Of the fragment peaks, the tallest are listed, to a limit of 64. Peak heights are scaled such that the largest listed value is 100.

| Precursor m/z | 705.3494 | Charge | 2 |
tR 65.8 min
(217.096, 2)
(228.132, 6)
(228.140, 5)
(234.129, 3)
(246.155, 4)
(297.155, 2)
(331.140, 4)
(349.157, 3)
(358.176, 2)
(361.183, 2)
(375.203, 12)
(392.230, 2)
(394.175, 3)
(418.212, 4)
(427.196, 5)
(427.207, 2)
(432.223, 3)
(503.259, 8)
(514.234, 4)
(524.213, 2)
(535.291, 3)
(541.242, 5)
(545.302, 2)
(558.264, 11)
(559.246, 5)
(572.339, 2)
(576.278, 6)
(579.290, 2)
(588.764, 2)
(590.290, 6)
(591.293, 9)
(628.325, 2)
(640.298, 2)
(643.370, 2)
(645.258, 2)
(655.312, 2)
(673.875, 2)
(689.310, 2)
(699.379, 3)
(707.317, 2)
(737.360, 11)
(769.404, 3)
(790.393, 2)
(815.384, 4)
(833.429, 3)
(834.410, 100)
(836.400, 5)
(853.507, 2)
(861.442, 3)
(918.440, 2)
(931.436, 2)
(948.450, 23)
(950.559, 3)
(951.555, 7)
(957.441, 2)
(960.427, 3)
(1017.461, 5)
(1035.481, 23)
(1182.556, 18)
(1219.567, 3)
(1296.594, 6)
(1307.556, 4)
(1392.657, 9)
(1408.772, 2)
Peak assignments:
y2+ +AR 246.155
y3+ +D 361.183
y4+ +A 432.223
y5+ +A 503.259
y6+ +S 590.290
y7+ +F 737.360
y8+ +P 834.410
y9+ +N 948.450
y10+ +S 1035.481
y11+ +F 1182.556
y12+ +N 1296.594
b2+ +IN 228.132
b3+ +F 375.203
b5+ +SN 576.278
y9-NH3+ 931.436
y10-H2O+ 1017.461
y12-NH3++ 640.298
b3-NH3+ 358.176
b5-H2O+ 558.264
b5-NH3+ 559.246
b6-H2O+ 655.312
Best match: INFSNPFSAADAR
ID confidence: 0.99
PTMs: none
Calculated mass: 1408.6735 Da
Intensity explained: 65%
Bond coverage: 11 of 12
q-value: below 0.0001
From protein: Calcipressin-1 (RCAN1, P53805)
Taxon: Homo sapiens
Order taken from the database: A12-R13

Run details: The biological material was derived from Homo sapiens. Digested with trypsin. Instrument: timsTOF Pro.